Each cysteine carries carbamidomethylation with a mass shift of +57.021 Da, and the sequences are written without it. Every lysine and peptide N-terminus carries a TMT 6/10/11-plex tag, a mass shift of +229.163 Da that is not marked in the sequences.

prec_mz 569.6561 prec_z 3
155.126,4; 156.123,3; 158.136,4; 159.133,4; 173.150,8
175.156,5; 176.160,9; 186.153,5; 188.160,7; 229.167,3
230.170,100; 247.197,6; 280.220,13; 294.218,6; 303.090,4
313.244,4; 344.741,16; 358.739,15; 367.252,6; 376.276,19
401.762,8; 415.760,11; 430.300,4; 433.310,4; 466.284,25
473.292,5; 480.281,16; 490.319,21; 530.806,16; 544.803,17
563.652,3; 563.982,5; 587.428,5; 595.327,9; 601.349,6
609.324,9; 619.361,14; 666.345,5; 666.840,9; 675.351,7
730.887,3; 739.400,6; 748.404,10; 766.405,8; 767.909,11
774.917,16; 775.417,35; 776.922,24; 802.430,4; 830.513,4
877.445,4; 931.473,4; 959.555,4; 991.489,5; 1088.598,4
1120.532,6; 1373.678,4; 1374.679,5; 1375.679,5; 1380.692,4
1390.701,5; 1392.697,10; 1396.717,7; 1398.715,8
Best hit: KEDQEENK (0.40); or EKDQEENK (0.35); or something unlisted (0.25)
These differ by one swap of neighbours.
Labelled peaks, assuming the first: 230.170 is cleaved tag, 294.218 is b1^2, 358.739 is b2^2, 376.276 is y1, 473.292 is y2-NH3, 480.281 is b4^2, 490.319 is y2, 544.803 is b5^2, 563.652 is precursor-H2O^3, 563.982 is precursor-NH3^3, 587.428 is b1, 601.349 is y3-H2O, 609.324 is b6^2, 619.361 is y3, 666.345 is b7^2, 748.404 is y4, 959.555 is b4, 991.489 is y6, 1088.598 is b5, 1120.532 is y7

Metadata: Source species: Plasmodium falciparum. Sample conditions: run type: fraction series; material: live cells; treatment: SC83288 dose series and vehicle (DMSO); thermal challenge temperature: 37 °C; TMT channels: 10-point SC83288 concentration range and DMSO; fraction: 8. Digestion enzyme: trypsin. Fragmentation by HCD; spectra measured on Q Exactive.